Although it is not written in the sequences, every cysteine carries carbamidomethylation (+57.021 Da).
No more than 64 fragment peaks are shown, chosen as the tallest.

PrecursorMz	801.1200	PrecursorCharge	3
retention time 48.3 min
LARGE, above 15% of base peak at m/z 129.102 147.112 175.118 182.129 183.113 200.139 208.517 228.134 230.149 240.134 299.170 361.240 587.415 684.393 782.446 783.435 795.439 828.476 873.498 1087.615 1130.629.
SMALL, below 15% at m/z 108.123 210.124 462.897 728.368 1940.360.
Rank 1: QVASMTKPTTIIEKNGDILTLK
Assignment confidence: highly likely, 90%
Cleavages seen: 8 of 21; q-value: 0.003; Protein's organism: Homo sapiens; Precursor neutral mass: 2400.338 Da; Order not shown by the fragments: Q1-V2, S4-K7, P8-I12, E13-K14, N15-D17, T20-L21
Fragment assignments: 129.102 = y1-H2O; 147.112 = y1; 200.139 = a2; 210.124 = b2-H2O; 228.134 = b2; 230.149 = internal-TK; 299.170 = b3; 361.240 = y3; 587.415 = y5; 728.368 = b7-H2O; 795.439 = prec-NH3 3+; 828.476 = y15 2+; 873.498 = y8; 1087.615 = y20 2+; 1130.629 = y10

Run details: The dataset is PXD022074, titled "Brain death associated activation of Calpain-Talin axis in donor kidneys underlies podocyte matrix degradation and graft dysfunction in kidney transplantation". Species sampled: Homo sapiens. Conditions of this sample: run type: fraction series; material: kidney cortex biopsy, pooled; fraction: gel slice 23. Cleavage enzyme: trypsin. Recorded on Q Exactive HF.